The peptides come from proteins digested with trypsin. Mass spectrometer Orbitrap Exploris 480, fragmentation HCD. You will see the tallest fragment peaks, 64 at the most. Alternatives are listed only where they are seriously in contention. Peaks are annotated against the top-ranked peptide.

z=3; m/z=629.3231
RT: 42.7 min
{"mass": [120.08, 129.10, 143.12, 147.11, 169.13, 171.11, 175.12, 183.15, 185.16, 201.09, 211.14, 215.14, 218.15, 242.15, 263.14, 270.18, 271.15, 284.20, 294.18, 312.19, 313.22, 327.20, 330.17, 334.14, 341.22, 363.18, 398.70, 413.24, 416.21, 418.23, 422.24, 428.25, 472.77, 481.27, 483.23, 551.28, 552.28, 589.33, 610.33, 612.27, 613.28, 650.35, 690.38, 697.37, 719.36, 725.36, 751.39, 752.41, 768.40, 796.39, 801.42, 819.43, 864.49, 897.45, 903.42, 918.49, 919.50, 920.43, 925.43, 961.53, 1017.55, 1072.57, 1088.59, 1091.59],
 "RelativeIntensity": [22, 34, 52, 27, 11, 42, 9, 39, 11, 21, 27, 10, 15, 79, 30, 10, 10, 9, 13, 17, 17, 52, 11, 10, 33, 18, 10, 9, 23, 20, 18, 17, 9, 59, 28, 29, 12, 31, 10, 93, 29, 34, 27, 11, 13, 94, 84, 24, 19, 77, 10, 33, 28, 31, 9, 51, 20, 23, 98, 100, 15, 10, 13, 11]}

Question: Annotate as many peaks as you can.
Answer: 147.11 is y1 +K | 422.24 is y3 +FQ | 551.28 is y4 +E | 650.35 is y5 +V | 751.39 is y6 +T | 864.49 is y7 +L | 961.53 is y8 +P | 481.27 is y8++ | 271.15 is b2 +RN | 483.23 is b4 +PD | 612.27 is b5 +E | 725.36 is b6 +L | 363.18 is b6++ | 796.39 is b7 +A | 398.70 is b7++ | 925.43 is b8 +E | 129.10 is y1-H2O | 1072.57 is y9-H2O | 768.40 is a7 | 897.45 is a8 | 183.15 is internal PL-CO | 201.09 is internal AE | 211.14 is internal PL | 215.14 is internal LT | 294.18 is internal PLT-H2O | 312.19 is internal PLT | 330.17 is internal TVE | 120.08 is imm F

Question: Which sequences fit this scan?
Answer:
- RNPDELAEPLTVEFQK - 0.90

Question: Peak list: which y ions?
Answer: y1, y3, y4, y5, y6, y7 and y8.